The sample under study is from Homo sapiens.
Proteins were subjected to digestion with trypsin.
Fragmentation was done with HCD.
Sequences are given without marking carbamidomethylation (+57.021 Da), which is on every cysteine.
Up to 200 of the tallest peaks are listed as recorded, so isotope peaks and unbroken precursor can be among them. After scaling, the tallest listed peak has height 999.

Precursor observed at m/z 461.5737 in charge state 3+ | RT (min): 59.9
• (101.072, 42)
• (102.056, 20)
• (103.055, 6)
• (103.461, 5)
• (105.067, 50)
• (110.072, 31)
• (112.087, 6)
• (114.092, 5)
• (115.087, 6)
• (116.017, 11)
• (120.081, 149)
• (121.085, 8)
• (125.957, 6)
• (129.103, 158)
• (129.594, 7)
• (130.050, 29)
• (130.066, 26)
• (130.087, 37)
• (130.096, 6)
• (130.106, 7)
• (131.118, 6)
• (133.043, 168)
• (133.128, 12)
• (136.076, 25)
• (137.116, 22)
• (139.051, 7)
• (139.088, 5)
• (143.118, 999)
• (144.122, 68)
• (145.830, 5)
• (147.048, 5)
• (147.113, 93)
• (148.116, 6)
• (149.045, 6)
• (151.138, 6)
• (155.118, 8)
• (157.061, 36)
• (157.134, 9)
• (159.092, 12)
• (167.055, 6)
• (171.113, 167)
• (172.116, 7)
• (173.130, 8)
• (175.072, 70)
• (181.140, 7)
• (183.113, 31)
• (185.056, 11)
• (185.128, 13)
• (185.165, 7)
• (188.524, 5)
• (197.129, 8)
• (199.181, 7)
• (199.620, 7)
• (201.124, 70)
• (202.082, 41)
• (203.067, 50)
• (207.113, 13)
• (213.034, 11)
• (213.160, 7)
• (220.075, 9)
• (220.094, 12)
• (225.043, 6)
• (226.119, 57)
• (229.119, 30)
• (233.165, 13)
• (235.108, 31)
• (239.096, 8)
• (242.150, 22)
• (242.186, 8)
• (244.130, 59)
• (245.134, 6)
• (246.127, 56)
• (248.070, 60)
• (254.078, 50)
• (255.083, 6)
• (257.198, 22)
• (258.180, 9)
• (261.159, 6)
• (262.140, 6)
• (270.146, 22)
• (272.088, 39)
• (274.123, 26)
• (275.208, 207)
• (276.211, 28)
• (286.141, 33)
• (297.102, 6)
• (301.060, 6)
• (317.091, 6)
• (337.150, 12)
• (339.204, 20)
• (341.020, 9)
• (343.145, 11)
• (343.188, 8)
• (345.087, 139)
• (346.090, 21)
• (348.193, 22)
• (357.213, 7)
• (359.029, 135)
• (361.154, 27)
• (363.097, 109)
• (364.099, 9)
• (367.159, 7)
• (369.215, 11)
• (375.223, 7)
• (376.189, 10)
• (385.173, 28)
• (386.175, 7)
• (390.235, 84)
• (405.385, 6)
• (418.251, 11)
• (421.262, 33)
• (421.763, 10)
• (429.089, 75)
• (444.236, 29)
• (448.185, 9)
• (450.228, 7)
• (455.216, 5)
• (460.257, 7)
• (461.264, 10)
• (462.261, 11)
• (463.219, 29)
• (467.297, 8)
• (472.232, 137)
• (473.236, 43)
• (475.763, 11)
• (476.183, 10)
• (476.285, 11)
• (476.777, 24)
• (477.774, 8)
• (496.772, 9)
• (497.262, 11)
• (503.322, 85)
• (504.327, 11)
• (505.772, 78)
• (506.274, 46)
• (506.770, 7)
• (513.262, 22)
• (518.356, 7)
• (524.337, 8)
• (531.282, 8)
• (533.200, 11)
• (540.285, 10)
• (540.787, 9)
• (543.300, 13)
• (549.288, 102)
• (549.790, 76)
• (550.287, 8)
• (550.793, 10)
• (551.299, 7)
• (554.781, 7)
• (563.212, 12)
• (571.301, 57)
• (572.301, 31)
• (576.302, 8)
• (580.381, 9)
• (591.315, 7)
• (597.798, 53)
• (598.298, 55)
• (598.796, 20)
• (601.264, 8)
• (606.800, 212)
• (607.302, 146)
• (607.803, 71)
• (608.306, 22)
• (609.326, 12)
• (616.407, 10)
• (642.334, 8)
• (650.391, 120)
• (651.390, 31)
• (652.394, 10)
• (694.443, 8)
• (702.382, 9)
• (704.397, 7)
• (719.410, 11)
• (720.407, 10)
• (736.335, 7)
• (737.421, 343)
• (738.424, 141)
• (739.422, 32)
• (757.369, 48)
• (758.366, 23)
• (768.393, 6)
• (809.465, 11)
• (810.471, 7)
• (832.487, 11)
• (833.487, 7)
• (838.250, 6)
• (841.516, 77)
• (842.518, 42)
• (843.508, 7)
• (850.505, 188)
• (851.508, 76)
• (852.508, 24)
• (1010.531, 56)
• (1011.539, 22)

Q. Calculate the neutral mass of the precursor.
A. In daltons, 1381.699, from (m/z − 1.00728) × 3.

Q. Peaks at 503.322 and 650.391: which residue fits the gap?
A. The spacing comes out at 147.069. That corresponds to phenylalanine (F), residue mass 147.068.

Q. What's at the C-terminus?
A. Lysine, i.e. K.

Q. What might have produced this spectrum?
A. GLDSCLSFLDKK
Est. probability: 99%
Alternative assignments: none in contention

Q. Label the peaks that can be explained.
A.
120.081 imm(F)
121.085 imm(F) isotope
129.103 y(1)-H2O
129.594 y(2)-NH3 2+
130.087 y(1)-NH3
133.043 imm(C(cam))
143.118 a(2)
144.122 a(2) isotope
147.113 y(1)
148.116 y(1) isotope
171.113 b(2)
172.116 b(2) isotope
173.130 internal-LS-CO
175.072 internal-DS-CO
183.113 internal-LS-H2O
185.056 internal-DS-H2O
201.124 internal-LS
203.067 internal-DS
207.113 internal-SF-CO
220.075 internal-SC-CO
229.119 internal-LD
233.165 internal-FL-CO
235.108 internal-SF
244.130 internal-DK
245.134 internal-DK isotope
246.127 internal-CL-CO
248.070 internal-SC
257.198 y(2)-H2O
258.180 y(2)-NH3
261.159 internal-FL
274.123 internal-CL
275.208 y(2)
276.211 y(2) isotope
286.141 b(3)
343.145 internal-SCL-H2O
345.087 internal-DSC-H2O
346.090 internal-DSC-H2O isotope
348.193 internal-LSF
357.213 internal-LDK
361.154 internal-SCL
363.097 internal-DSC
364.099 internal-DSC isotope
369.215 y(6) 2+
376.189 internal-FLD
390.235 y(3)
448.185 internal-SCLS
463.219 internal-SFLD
476.183 internal-LDSC
496.772 y(8)-H2O 2+
497.262 y(8)-NH3 2+
503.322 y(4)
504.327 y(4) isotope
505.772 y(8) 2+
506.274 y(8) 2+ isotope
533.200 b(5)
540.285 y(9)-H2O 2+
540.787 y(9)-H2O 2+ isotope
549.288 y(9) 2+
549.790 y(9) 2+ isotope
550.287 y(9) 2+ 2nd isotope
550.793 y(9) 2+ 3rd isotope
597.798 y(10)-H2O 2+
598.298 y(10)-H2O 2+ isotope
598.796 y(10)-H2O 2+ 2nd isotope
606.800 y(10) 2+
607.302 y(10) 2+ isotope
607.803 y(10) 2+ 2nd isotope
608.306 y(10) 2+ 3rd isotope
650.391 y(5)
651.390 y(5) isotope
652.394 y(5) 2nd isotope
719.410 y(6)-H2O
720.407 y(6)-H2O isotope
737.421 y(6)
738.424 y(6) isotope
739.422 y(6) 2nd isotope
832.487 y(7)-H2O
833.487 y(7)-H2O isotope
850.505 y(7)
851.508 y(7) isotope
852.508 y(7) 2nd isotope
1010.531 y(8)
1011.539 y(8) isotope